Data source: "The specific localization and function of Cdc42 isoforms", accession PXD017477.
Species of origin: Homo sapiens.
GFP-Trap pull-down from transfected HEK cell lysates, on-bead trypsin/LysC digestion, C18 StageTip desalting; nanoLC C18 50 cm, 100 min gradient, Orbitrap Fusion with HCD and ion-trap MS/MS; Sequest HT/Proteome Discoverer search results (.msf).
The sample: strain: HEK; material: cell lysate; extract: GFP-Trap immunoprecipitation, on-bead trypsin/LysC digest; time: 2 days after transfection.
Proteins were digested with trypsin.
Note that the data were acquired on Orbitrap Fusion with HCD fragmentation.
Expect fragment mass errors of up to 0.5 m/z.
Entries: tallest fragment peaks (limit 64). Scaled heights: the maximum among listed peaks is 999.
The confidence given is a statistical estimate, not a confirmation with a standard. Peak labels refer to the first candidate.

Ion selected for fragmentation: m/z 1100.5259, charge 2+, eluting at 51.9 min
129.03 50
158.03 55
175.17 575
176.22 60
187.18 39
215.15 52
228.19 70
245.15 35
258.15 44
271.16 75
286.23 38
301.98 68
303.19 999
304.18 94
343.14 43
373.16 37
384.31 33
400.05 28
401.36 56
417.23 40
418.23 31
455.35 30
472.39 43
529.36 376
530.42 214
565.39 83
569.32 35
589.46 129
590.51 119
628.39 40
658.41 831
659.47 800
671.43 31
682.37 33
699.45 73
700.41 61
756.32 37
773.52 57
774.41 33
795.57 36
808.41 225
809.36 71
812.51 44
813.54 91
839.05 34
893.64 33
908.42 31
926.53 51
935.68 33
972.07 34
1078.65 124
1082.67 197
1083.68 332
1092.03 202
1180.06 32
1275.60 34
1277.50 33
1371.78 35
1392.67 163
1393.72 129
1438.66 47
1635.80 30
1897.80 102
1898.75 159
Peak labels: 175.17 y1 +R, 303.19 y2 +Q, 418.23 y3 +D, 565.39 y4 +F, 808.41 y6 +NE, 215.15 b2 +TL, 417.23 b4 +MA, 908.42 b8, 1392.67 b13, 1635.80 b15 +NE, 1897.80 b17 +FD, 158.03 y1-NH3, 286.23 y2-NH3, 1275.60 y11-NH3, 1438.66 y12-NH3, 187.18 a2, 809.36 y6 iso1, 1393.72 b13 iso1
Possible peptides:
* TLMAQSIYGGRVDNEFDQR: firm, 99%
Modifications: none | Chemical formula: C93H146N28O32S | Source protein: Cytoplasmic dynein 1 heavy chain 1 (DYNC1H1, Q14204)